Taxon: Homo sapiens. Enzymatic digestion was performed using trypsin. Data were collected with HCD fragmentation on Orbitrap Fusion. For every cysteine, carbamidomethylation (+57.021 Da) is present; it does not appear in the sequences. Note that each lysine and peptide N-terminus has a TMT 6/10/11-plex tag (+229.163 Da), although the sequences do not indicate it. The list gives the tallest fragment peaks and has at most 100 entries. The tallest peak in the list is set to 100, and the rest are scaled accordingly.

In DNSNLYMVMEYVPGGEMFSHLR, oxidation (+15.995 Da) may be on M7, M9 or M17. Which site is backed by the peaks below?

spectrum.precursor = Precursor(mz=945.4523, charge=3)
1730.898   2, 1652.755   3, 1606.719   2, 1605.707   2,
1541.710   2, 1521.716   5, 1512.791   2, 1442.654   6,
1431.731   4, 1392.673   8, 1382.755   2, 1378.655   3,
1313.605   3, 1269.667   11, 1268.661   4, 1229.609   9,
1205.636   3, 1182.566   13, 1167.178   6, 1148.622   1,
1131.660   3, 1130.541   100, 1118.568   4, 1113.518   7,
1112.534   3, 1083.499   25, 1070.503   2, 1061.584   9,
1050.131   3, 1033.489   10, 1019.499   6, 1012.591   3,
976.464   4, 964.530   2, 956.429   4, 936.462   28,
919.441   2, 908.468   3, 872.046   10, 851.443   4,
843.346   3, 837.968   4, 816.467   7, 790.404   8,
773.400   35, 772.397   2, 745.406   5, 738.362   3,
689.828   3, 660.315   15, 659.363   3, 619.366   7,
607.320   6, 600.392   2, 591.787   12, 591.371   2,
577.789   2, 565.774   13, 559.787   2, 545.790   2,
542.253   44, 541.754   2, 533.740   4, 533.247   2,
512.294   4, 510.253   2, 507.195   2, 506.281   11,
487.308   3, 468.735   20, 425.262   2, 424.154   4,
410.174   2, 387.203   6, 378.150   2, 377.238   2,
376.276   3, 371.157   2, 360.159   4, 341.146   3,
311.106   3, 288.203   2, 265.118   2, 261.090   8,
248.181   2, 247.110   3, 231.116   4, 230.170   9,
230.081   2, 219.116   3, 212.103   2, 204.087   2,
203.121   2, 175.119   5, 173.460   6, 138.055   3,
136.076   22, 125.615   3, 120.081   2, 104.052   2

Site = M7; peptide = DNSNLYM(ox)VMEYVPGGEMFSHLR. b7 at 1083.499, b8 at 1182.566 and y14 at 1652.755 will fit M7 but will not fit M9. Ion(s) y10 2+ at 565.774, b7 at 1083.499 and y10 at 1130.541: match for M7, no match for M17.

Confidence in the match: fairly confident, 90%
Peak identities: 104.052 (imm M), 120.081 (imm F), 136.076 (imm Y), 175.119 (y1), 203.121 (VM-CO internal), 212.103 (PGG internal), 219.116 (M(ox)V-CO internal), 230.170 (cleaved tag), 231.116 (VM internal), 247.110 (M(ox)V internal), 261.090 (ME internal), 288.203 (y2), 311.106 (YM(ox) internal), 341.146 (PGGE internal), 360.159 (VME internal), 378.150 (M(ox)VM internal), 410.174 (YM(ox)V internal), 424.154 (MEY internal), 425.262 (y3), 507.195 (M(ox)VME internal), 512.294 (y4), 565.774 (y10 2+), 659.363 (y5), 660.315 (b4), 745.406 (a5), 772.397 (y6-H2O), 773.400 (b5), 790.404 (y6), 908.468 (a6), 919.441 (y7), 936.462 (b6), 976.464 (y8), 1019.499 (b7-CH4SO), 1033.489 (y9), 1083.499 (b7), 1112.534 (y10-H2O), 1113.518 (y10-NH3), 1118.568 (b8-CH4SO), 1130.541 (y10), 1182.566 (b8), 1229.609 (y11), 1313.605 (b9), 1378.655 (b10-CH4SO), 1392.673 (y12), 1442.654 (b10), 1521.716 (y13), 1541.710 (b11-CH4SO), 1605.707 (b11), 1606.719 (b11 isotope), 1652.755 (y14)